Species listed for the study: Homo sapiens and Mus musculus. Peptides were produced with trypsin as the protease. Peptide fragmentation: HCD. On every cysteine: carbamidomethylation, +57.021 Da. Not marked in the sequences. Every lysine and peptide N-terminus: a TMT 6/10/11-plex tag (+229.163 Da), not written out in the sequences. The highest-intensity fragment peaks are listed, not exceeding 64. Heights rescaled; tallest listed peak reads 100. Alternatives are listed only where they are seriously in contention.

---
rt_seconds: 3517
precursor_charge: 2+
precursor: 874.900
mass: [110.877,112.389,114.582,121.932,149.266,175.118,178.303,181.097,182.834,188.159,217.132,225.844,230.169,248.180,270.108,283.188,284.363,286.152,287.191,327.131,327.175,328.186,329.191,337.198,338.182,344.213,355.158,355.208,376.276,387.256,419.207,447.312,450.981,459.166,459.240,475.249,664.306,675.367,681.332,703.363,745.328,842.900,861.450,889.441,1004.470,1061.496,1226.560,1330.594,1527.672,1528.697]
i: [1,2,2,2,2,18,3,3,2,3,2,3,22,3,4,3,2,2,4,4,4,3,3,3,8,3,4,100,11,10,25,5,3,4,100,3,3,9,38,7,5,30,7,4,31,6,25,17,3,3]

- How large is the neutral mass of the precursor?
  By the relation M = (m/z − 1.00728) × 2, M is 1747.785 Da.

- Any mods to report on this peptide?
  Yes, it is modified: oxidation on M13.

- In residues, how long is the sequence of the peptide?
  The peptide has 14 residues.

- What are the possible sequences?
  GGDPFWDGPGDPM[Oxidation]R (confidence 0.99)

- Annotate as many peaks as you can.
  y1: 175.118
y3: 419.207
y7: 745.328
b1: 287.191
b2: 344.213
b3: 459.240
b5: 703.363
b6: 889.441
b7: 1004.470
b8: 1061.496
b11: 1330.594
y3-CH4SO: 355.208
y7-CH4SO: 681.332
y11-CH4SO: 1226.560
a5: 675.367
a6: 861.450
prec-CH4SO^2+: 842.900
internal-GDP: 270.108
internal-DGPG: 327.131
intact tag: 230.169

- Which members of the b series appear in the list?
  b1, b2, b3, b5, b6, b7, b8 and b11.

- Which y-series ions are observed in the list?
  y1, y3 and y7.

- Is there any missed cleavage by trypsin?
  Count: 0.